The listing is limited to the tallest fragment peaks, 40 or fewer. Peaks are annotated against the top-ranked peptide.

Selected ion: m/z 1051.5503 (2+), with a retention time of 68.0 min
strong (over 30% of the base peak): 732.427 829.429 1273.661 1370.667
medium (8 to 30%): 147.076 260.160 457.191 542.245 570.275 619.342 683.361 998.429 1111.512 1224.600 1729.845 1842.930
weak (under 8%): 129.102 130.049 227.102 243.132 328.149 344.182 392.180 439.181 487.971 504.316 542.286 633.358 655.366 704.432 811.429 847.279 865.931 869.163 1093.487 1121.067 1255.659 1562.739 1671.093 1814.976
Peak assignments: [(147.076, "y(1) +Q"), (260.160, "y(2) +L"), (829.429, "y(7)"), (1370.667, "y(12)"), (619.342, "b(5)"), (732.427, "b(6) +I"), (1273.661, "b(11)"), (1729.845, "b(15)"), (1842.930, "b(16) +I"), (130.049, "y(1)-17"), (243.132, "y(2)-17"), (1255.659, "b(11)-18"), (704.432, "a(6)"), (227.102, "internal PE"), (328.149, "internal PET"), (344.182, "internal TEI"), (392.180, "internal YEV"), (457.191, "internal PETE"), (542.245, "internal PEDTV"), (570.275, "internal PETEI"), (683.361, "internal PETEIL")]
Top candidate: KYEVVIPEDTVPETEILQ (90%)
Precursor error: +1.4 ppm
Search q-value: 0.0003
Precursor neutral mass: 2101.086 Da
Residues the ladder does not order: K1-V5, P7-V11, P12-E15

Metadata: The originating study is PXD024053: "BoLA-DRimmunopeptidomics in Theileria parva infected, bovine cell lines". Organism: Bos taurus. Data were acquired on peptides that had not been treated with a protease.